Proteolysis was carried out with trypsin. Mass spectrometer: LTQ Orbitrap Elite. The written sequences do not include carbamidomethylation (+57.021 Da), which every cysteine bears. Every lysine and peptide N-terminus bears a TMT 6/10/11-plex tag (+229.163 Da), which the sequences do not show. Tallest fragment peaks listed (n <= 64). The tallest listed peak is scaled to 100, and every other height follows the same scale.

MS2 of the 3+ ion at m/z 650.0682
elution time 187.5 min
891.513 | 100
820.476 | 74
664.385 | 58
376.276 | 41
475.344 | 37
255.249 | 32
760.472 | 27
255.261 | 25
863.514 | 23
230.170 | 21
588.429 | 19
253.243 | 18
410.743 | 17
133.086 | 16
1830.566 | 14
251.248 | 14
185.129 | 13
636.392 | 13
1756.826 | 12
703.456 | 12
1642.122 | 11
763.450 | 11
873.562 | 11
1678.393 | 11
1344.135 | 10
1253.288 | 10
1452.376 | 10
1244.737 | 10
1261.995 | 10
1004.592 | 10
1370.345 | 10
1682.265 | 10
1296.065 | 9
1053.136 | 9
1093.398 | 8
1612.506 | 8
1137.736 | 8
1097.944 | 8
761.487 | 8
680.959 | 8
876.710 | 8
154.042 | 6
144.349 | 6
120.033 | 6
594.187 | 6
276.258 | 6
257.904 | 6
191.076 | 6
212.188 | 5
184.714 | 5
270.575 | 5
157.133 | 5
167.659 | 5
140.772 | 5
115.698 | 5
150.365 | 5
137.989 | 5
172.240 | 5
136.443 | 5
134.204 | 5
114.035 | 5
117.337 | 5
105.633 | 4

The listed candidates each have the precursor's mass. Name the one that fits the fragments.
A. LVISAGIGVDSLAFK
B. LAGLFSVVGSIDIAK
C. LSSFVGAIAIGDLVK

Pick C, LSSFVGAIAIGDLVK. Matched b and y ions by option: 1 for A, 1 for B and 11 for C.

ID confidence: very strong
Peak labels:
| m/z | ion |
|---|---|
| 157.133 | internal AI-CO |
| 185.129 | internal AI |
| 230.170 | cleaved tag |
| 376.276 | y1 |
| 475.344 | y2 |
| 588.429 | y3 |
| 636.392 | a4 |
| 664.385 | b4 |
| 703.456 | y4 |
| 760.472 | y5 |
| 763.450 | b5 |
| 820.476 | b6 |
| 863.514 | a7 |
| 873.562 | y6 |
| 891.513 | b7 |
| 1004.592 | b8 |